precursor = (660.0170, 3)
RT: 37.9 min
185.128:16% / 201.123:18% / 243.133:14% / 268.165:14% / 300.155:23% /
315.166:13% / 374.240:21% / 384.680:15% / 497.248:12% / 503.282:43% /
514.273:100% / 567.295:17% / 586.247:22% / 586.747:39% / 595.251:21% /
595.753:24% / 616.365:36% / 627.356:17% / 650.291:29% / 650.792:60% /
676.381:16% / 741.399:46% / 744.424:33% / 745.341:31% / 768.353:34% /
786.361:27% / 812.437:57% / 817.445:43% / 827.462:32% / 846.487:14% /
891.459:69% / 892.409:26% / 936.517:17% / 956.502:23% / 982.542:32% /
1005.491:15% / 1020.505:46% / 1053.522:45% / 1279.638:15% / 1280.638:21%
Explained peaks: 514.273 -> y4, 627.356 -> y5, 741.399 -> y6, 812.437 -> y7, 982.542 -> y9, 786.361 -> b9, 1053.522 -> b12, 497.248 -> y4-NH3, 768.353 -> b9-H2O, 268.165 -> internal PIG
Assignment: APATAESASPIGIANLPNQR [good]
Mods: none | Elemental formula: C84H140N26O29 | Mass error: +0.6 ppm | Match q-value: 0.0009 | Protein: Putative GTP binding protein (CTHT_0061230, G0SF92) | Residues: 2-21 | Measured neutral mass: 1977.029 Da | Order not fixed by the main ion series: A1-S9, P10-I11, P17-R20

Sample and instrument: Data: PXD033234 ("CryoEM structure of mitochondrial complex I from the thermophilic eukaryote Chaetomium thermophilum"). Organism(s): Thermochaetoides thermophila. Sample details: material: purified mitochondrial complex I. The peptides come from proteins digested with trypsin. Peptides were fragmented with HCD and the spectra were recorded on Orbitrap Fusion Lumos.